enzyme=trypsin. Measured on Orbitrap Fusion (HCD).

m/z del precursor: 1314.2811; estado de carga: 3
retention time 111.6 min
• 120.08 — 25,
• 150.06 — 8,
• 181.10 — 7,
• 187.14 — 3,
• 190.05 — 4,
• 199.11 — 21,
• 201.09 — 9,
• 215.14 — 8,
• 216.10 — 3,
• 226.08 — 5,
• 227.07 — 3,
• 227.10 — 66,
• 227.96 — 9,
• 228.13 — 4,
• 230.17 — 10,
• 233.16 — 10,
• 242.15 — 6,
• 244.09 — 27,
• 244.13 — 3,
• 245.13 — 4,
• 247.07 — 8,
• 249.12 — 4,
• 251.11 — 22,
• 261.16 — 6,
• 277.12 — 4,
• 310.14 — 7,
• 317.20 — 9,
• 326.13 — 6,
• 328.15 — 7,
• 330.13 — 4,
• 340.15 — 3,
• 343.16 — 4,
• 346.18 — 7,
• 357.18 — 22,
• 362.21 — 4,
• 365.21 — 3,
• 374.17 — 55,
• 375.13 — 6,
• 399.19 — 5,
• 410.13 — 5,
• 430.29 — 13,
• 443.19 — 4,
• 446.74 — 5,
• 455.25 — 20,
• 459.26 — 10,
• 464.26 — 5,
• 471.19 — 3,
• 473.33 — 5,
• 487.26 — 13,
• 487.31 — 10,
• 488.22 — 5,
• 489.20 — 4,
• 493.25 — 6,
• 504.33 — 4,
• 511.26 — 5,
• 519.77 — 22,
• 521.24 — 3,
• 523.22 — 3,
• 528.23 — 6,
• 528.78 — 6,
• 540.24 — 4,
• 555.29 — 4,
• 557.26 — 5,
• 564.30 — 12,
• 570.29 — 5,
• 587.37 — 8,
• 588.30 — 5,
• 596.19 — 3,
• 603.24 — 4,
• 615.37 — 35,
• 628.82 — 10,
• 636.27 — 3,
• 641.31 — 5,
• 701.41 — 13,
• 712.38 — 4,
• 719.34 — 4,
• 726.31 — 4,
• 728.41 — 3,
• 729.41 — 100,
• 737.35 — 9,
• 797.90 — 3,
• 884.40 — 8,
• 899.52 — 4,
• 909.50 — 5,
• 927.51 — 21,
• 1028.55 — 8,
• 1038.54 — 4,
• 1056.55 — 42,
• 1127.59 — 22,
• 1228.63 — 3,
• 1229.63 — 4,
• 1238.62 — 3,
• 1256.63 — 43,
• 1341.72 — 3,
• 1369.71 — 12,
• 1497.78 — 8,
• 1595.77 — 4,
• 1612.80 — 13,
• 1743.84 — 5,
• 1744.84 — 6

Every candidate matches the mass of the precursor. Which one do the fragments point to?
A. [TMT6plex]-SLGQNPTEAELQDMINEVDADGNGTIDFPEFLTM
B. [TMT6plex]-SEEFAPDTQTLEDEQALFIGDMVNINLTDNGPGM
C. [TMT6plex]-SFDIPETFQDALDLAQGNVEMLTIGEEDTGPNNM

A ([TMT6plex]-SLGQNPTEAELQDMINEVDADGNGTIDFPEFLTM).

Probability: 0.99
Explained peaks:
- y1, 150.06
- y2, 251.11
- y4, 511.26
- y6, 737.35
- b1, 317.20
- b2, 430.29
- b3, 487.31
- b4, 615.37
- b5, 729.41
- b7, 927.51
- b8, 1056.55
- b9, 1127.59
- b10, 1256.63
- b11, 1369.71
- b12, 1497.78
- b13, 1612.80
- b14, 1743.84
- y3-H2O, 346.18
- y4-H2O, 493.25
- y6-H2O, 719.34
- b5-NH3, 712.38
- b7-H2O, 909.50
- b8-H2O, 1038.54
- b10-H2O, 1238.62
- b13-NH3, 1595.77
- a4, 587.37
- a5, 701.41
- a7, 899.52
- a8, 1028.55
- a10, 1228.63
- a11, 1341.72
- internal PT-H2O, 181.10
- internal TI-CO, 187.14
- internal PT, 199.11
- internal EA, 201.09
- internal TI, 215.14
- internal QD-CO, 216.10
- internal PE, 227.10
- internal IN, 228.13
- internal FL-CO, 233.16
- internal LQ, 242.15
- internal QD, 244.09
- internal FP, 245.13
- internal DM, 247.07
- internal EF-CO, 249.12
- internal FL, 261.16
- internal EF, 277.12
- internal PTE-H2O, 310.14
- internal PTE, 328.15
- internal EAE, 330.13
- internal NEV, 343.16
- internal LQD, 357.18
- internal FLT, 362.21
- internal FPE, 374.17
- internal QDM, 375.13
- internal PTEA, 399.19
- internal PEFL, 487.26
- internal LQDM, 488.22
- internal DFPE, 489.20
- internal FPEF, 521.24
- internal PTEAE, 528.23
- internal PEFLT, 588.30
- internal PTEAEL, 641.31
- Imm-F, 120.08
- tag ion, 230.17
- a10+i, 1229.63
- b14+i, 1744.84